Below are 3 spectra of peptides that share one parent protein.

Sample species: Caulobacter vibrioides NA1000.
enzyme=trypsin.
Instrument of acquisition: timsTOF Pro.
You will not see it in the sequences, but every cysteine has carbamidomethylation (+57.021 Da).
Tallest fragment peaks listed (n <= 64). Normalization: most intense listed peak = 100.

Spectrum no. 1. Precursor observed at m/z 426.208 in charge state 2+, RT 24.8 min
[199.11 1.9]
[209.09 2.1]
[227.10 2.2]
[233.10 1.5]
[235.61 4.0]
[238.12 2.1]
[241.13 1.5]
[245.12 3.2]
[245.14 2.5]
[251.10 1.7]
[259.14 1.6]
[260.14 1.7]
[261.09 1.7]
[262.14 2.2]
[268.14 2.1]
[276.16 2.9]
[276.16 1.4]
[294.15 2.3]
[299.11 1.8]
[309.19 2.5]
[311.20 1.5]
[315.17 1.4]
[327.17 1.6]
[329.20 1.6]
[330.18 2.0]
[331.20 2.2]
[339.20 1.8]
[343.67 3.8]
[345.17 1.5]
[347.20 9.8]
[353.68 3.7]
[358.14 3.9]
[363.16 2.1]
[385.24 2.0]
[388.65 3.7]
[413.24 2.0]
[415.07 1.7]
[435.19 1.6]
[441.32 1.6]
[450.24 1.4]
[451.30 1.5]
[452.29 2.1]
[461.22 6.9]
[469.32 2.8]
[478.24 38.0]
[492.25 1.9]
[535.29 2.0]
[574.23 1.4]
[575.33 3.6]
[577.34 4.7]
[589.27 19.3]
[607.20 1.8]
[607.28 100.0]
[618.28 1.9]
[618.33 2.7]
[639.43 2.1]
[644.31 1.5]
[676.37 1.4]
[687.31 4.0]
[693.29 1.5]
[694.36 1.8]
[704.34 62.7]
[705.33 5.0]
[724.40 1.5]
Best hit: FPEMATR (0.99)
Marked peaks: y(5) (607.28), y(6) (704.34), y(4) (478.24), y(5)-H2O (589.27), y(3) (347.20), y(4)-NH3 (461.22), y(6)-NH3 (687.31), internal PEM (358.14), y(6)-H2O 2+ (343.67), b(2) (245.12), internal PE (227.10), internal PE-H2O (209.09), y(3)-NH3 (330.18), internal PE-CO (199.11), internal EM (261.09), y(2)-NH3 (259.14), y(3)-H2O (329.20), y(2) (276.16)

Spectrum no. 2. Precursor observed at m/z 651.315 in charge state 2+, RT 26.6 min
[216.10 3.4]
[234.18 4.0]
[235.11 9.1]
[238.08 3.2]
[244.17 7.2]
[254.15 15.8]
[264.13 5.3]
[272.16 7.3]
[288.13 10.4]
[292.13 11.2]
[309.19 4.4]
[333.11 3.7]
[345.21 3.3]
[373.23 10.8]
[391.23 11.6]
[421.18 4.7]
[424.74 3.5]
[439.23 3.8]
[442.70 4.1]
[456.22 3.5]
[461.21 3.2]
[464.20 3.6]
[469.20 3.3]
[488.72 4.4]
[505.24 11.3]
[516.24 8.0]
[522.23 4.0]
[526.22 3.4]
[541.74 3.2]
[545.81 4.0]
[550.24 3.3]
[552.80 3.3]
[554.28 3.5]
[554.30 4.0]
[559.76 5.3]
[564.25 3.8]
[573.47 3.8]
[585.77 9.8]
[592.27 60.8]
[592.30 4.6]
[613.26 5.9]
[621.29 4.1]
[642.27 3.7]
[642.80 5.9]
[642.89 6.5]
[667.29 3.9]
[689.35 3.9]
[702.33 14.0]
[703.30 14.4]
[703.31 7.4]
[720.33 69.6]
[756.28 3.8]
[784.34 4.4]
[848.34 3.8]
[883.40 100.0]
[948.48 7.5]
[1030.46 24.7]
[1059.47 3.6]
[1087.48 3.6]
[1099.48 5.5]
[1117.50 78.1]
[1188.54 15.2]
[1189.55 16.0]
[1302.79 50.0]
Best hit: IASFYQSCTPK (0.99)
Marked peaks: y(7) (883.40), y(9) (1117.50), y(6) (720.33), y(5) (592.27), y(8) (1030.46), y(10) isotope (1189.55), b(3)-H2O (254.15), y(10) (1188.54), y(6)-H2O (702.33), y(4) (505.24), y(5)-NH3 2+ (288.13), y(10)-H2O 2+ (585.77), internal SF (235.11), y(6)-NH3 (703.31), b(3) (272.16), y(2) (244.17), precursor-NH3 2+ (642.80), y(9)-H2O (1099.48), internal QS (216.10), y(3) (345.21), y(9)-H2O 2+ (550.24)

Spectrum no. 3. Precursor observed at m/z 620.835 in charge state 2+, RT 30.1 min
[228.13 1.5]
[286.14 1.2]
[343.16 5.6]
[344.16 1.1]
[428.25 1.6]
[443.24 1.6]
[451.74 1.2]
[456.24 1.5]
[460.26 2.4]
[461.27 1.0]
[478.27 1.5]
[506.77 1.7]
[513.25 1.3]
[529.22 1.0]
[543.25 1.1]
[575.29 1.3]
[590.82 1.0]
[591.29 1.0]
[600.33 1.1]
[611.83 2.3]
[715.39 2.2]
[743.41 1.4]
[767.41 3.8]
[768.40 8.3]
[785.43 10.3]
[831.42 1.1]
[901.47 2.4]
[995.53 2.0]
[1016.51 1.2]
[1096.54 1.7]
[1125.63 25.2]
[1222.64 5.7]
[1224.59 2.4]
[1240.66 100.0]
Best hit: DLGGIPLDRER (0.99)
Marked peaks: precursor (1240.66), y(10) (1125.63), y(6) (785.43), y(6)-NH3 (768.40), b(4) (343.16), y(6)-H2O (767.41), y(3) (460.26), precursor-H2O 2+ (611.83), y(9)-NH3 (995.53), y(9) 2+ (506.77), a(5) (428.25), y(3)-NH3 (443.24), b(5) (456.24), y(8) 2+ (478.27), y(4) (575.29), b(3) (286.14)

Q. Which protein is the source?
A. 1-acyl-sn-glycerol-3-phosphate acyltransferase (CCNA_01977, A0A0H3C8N9).

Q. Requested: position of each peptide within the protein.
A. DLGGIPLDRER (79-89), IASFYQSCTPK (169-179), FPEMATR (180-186).

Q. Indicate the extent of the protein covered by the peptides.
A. Covered residues: 29/196 (15%).